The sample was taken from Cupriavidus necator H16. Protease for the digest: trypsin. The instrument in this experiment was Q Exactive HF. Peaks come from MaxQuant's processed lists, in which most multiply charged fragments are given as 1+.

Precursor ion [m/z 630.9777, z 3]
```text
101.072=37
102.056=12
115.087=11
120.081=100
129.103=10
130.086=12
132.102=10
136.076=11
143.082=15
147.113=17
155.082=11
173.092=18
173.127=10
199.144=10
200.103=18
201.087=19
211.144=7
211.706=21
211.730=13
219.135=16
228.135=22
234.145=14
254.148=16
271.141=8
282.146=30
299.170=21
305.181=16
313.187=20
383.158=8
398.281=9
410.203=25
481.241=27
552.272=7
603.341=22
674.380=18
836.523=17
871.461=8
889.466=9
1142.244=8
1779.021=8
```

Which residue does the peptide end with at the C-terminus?
Lysine, written K.

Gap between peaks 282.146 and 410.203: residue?
The two peaks differ by 128.057; this matches glutamine (Q), residue mass 128.059.

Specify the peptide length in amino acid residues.
19 residues.

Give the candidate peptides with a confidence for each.
[Gln->pyro-Glu]-QAVQAAESSFNTAAQVASK, very strong, 99%

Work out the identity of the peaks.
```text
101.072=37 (immonium Q)
102.056=12 (immonium E)
115.087=11 (int AA-CO)
120.081=100 (immonium F)
129.103=10 (y1-H2O)
130.086=12 (y1-NH3)
132.102=10 (?)
136.076=11 (?)
143.082=15 (int AA)
147.113=17 (y1)
155.082=11 (a2)
173.092=18 (int TA)
173.127=10 (?)
199.144=10 (?)
200.103=18 (int QA)
201.087=19 (int AE)
211.144=7 (?)
211.706=21 (?)
211.730=13 (?)
219.135=16 (?)
228.135=22 (int VQ)
234.145=14 (y2)
254.148=16 (a3)
271.141=8 (int QAA)
282.146=30 (b3)
299.170=21 (int AVQ)
305.181=16 (y3)
313.187=20 (?)
383.158=8 (?)
398.281=9 (?)
410.203=25 (b4)
481.241=27 (b5)
552.272=7 (b6)
603.341=22 (y6)
674.380=18 (y7)
836.523=17 (?)
871.461=8 (y9-H2O)
889.466=9 (y9)
1142.244=8 (?)
1779.021=8 (?)
```

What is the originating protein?
Phasin (PHA-granule associated protein) (phaP4, Q0JZM1), residues 156 to 174.

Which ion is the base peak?
The peak at m/z 120.081 belongs to immonium F, i.e. the immonium ion of phenylalanine.

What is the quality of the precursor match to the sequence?
Calculated m/z 630.9779 implies an error of -0.3 ppm.